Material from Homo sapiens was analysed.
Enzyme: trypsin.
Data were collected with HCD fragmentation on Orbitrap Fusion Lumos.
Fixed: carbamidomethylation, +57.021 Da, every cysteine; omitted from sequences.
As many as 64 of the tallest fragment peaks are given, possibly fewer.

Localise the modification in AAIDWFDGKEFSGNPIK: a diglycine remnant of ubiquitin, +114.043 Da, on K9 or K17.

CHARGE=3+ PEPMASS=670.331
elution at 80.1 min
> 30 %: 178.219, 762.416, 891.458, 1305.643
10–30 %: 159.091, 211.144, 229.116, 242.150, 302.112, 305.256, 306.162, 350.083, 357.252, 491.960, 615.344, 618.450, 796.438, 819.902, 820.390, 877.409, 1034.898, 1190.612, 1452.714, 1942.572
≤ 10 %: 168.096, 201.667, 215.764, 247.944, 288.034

Site: K9. Peptide: AAIDWFDGK(gg)EFSGNPIK. A fit to y6 at 615.344, y7 at 762.416 and y8 at 891.458 is obtained with K9 and not with K17.

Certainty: 0.99
Marked peaks: Imm-W 159.091, int PI 211.144, int DW 302.112, y3 357.252, y6 615.344, y7 762.416, y13(2+) 819.902, y14(2+) 877.409, y8 891.458, y10 1190.612, y11 1305.643, y12 1452.714